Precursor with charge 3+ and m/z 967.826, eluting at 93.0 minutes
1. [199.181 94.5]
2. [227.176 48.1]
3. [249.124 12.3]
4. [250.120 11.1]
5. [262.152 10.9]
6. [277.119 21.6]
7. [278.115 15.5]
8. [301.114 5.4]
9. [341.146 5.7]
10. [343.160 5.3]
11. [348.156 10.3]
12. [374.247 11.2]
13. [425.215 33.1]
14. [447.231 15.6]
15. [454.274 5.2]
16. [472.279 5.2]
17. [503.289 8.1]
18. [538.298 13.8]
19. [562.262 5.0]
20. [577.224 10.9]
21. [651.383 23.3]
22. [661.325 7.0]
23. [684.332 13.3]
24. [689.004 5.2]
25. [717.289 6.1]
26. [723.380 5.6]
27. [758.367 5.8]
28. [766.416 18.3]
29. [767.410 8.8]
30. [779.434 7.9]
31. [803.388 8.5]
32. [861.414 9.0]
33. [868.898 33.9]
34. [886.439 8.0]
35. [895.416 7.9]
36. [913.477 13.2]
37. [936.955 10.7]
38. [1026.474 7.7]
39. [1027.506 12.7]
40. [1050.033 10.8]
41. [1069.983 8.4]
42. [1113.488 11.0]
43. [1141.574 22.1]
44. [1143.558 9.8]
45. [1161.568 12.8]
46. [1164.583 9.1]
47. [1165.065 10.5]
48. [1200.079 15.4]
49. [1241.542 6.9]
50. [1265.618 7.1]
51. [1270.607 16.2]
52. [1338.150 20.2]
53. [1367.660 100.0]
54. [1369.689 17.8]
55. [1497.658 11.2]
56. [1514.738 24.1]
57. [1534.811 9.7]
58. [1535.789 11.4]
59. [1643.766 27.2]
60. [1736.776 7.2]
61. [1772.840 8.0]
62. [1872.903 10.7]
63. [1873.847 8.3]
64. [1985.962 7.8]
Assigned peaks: y2 = 262.152, y3 = 425.215, y4 = 538.298, y5 = 651.383, y6 = 766.416, y7 = 913.477, y8 = 1027.506, y9 = 1141.574, y10 = 1270.607, y11 = 1367.660, y11^2 = 684.332, y12 = 1514.738, y13 = 1643.766, y14^2 = 886.439, y15 = 1872.903, y15^2 = 936.955, y16 = 1985.962, y17^2 = 1050.033, y19^2 = 1164.583, y20^2 = 1200.079, y22^2 = 1338.150, b2 = 227.176, b3 = 374.247, b4 = 503.289, b7 = 803.388, b13 = 1534.811, a2 = 199.181, int. FE-CO = 249.124, int. FE = 277.119, int. AND = 301.114, int. PEN = 341.146, int. NDI = 343.160, int. FEA = 348.156, int. LTKE = 472.279
Proposed sequence: IIFEANDILTKEFPENNFDLIYSR
Certainty: 99%
Mods: none
Elemental formula: C134H201N31O41
Theoretical neutral mass: 2900.4596 Da
Cleavages seen: 20 of 23
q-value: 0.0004
Protein match: Phosphoethanolamine N-methyltransferase (PMT, Q8IDQ9)
Residues: 104-127
Order not fixed by the main ion series: N6-D7, S23-R24

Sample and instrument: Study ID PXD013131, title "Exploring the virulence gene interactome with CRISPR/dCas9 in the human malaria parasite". organism=Plasmodium falciparum 3D7. Recorded for this sample: strain: 3D7. The peptides result from digestion with trypsin. Data were collected with HCD fragmentation on Q Exactive HF-X.